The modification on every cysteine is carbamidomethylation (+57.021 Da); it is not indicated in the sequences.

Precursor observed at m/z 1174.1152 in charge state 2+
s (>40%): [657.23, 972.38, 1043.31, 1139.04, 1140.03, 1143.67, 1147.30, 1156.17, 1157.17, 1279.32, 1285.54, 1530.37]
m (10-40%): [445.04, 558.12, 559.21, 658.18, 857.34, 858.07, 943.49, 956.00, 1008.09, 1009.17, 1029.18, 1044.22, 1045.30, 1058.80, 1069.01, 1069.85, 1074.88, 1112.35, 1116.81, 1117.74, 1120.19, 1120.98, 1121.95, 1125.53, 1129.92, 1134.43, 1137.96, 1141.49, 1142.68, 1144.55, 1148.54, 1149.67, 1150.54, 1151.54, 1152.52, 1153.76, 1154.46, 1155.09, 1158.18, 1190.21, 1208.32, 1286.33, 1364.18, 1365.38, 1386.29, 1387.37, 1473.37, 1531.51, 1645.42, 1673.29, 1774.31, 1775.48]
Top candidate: VSSVSLEDGSTIEADTVVIGIGAK
ID confidence: highly likely
Also possible: none close
Mods: none
Chemical formula: C100H171N25O39
Monoisotopic mass: 2346.2166 Da
Mass error: -0.3 ppm
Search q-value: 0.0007
Precursor neutral mass: 2346.216 Da
Order not fixed by the main ion series: V1-T11, I12-E13, T16-V17, G20-K24
Peak labels:
  445.04 y5
  558.12 y6
  657.23 y7
  857.34 y9
  972.38 y10
  1043.31 y11
  1285.54 y13
  1154.46 y12-H2O
  658.18 y7 iso1
  1044.22 y11 iso1

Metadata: The protease used was trypsin. Fragmentation method: CID. MS2 resolution: low (0.5 m/z tolerance).